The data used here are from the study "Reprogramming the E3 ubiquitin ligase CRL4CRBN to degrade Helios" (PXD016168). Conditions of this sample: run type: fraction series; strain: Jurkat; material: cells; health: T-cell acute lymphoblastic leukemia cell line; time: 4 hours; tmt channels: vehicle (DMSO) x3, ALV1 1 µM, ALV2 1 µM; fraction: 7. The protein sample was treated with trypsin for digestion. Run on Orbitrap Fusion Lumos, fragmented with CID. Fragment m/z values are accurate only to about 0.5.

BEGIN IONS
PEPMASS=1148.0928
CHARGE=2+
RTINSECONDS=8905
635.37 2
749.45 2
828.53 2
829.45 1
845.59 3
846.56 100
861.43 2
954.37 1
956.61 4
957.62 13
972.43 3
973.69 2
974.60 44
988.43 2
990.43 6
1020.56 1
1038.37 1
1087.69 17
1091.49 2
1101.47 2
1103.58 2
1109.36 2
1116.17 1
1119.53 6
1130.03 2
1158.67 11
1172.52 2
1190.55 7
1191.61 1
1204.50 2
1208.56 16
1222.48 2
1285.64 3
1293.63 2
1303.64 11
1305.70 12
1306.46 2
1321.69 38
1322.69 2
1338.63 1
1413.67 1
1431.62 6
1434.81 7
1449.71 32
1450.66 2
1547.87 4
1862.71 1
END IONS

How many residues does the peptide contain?
Residues: 19.

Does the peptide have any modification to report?
Yes. On the peptide: a TMT 6/10/11-plex tag on K19.

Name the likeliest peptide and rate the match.
- VTTMDAELEFAIQPNTTGK[TMT6plex] (prob. 99%)

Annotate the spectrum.
635.37,y4
749.45,y5
846.56,y6
974.60,y7
1087.69,y8
1158.67,y9
1305.70,y10
1434.81,y11
1547.87,y12
861.43,b8
990.43,b9
1208.56,b11
1321.69,b12
1449.71,b13
956.61,y7-H2O
957.62,y7-NH3
972.43,b9-H2O
1119.53,b10-H2O
1190.55,b11-H2O
1303.64,b12-H2O
1431.62,b13-H2O
1191.61,b11-H2O isotope
1322.69,b12 isotope
1450.66,b13 isotope

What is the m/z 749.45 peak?
mz=749.45; ion=y5; description=the last 5 residues (NTTGK), charge 1+

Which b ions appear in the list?
b8, b9, b11, b12 and b13.